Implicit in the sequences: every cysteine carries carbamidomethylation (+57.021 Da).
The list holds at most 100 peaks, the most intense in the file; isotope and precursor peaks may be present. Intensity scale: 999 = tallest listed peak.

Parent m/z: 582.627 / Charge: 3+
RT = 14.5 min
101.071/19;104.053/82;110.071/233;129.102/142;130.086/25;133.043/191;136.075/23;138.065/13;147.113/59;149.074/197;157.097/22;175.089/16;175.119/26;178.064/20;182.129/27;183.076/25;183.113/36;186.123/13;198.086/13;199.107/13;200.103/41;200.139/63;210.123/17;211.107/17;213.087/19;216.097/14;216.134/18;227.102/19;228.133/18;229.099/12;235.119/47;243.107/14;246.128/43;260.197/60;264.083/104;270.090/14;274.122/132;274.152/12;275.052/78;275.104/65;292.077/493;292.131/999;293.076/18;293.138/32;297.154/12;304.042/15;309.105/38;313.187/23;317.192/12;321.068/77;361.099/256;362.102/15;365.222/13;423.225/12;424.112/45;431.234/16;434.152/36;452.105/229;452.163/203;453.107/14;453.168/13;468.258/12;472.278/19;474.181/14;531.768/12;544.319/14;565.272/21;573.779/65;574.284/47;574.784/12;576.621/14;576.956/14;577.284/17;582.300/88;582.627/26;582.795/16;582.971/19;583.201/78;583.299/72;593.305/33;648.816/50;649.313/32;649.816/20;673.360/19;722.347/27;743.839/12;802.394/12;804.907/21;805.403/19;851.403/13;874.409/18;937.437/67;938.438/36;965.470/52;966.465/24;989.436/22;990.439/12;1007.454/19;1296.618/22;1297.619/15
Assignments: 147.113 y1 +K, 260.197 y2 +L, 472.278 y4 +PD, 874.409 y8, 989.436 y9 +D, 1296.618 y12 +PPL, 648.816 y12++, 804.907 y15++ +PSK, 235.119 b2 +HP, 274.152 b5++ +SKP, 743.839 b14++, 129.102 y1-H2O, 130.086 y1-NH3, 576.621 p-H2O+++, 582.627 p+++, 110.071 immonium H, 133.043 immonium C(cam), 576.956 p-H2O+++ iso1, 649.313 y12++ iso1, 649.816 y12++ iso2, 805.403 y15++ iso1, 990.439 y9 iso1, 1297.619 y12 iso1
Suggested sequence: HPSKPPLDGACNPDLK (confidence 90%)
Mods: only the fixed ones
Formula: C75H120N22O24S
Calculated mass: 1744.8567 Da
Matched intensity: 19%
Backbone bonds with an ion: 9 of 15
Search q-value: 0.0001
Protein: Histone-binding protein MSI1 (MSI1, O22467)
Species: Arabidopsis thaliana
Measured neutral mass: 1744.859 Da
Residues whose order the peaks leave open: S3-K4, P6-L7, G9-N12, P13-D14
Likely also present: QVSQEFEAAR [z=2] - 175.119 y1, 228.133 b2, 317.192 y3, 593.305 y5, 722.347 y6, 937.437 y8

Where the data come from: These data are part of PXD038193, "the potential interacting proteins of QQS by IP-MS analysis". The sample was obtained from Arabidopsis thaliana. Experimental condition: material: anthers; time: flower stage 12-15; genotype: wild type; extract: anti-FLAG immunoprecipitation. The digestion used trypsin. The peptide ions were fragmented by HCD; the mass spectrometer was LTQ.